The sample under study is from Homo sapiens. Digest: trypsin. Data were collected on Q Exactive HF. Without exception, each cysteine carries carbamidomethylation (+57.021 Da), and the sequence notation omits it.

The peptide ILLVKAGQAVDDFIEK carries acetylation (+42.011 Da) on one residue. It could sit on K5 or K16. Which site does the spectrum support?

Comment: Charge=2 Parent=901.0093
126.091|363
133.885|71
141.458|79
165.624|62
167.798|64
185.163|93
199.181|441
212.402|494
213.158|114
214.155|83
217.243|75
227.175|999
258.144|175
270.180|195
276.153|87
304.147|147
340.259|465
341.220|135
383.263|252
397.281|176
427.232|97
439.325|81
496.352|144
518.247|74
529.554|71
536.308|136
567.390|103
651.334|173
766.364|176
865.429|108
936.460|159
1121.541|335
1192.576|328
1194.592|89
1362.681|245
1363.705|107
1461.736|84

y6 at 766.364, y10 at 1121.541 and y11 at 1192.576: consistent with K5, not with K16. K5 is the site: ILLVK(+42.01)AGQAVDDFIEK.

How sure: 99%
Annotation:
mz,ion
126.091,imm. K(ac)-NH3
185.163,LV-CO internal
199.181,a2
213.158,LV internal
227.175,b2
258.144,y2-H2O
270.180,VK(+42.01) internal
276.153,y2
340.259,b3
383.263,LVK(+42.01) internal
439.325,b4
536.308,y4
651.334,y5
766.364,y6
865.429,y7
936.460,y8
1121.541,y10
1192.576,y11
1362.681,y12
1461.736,y13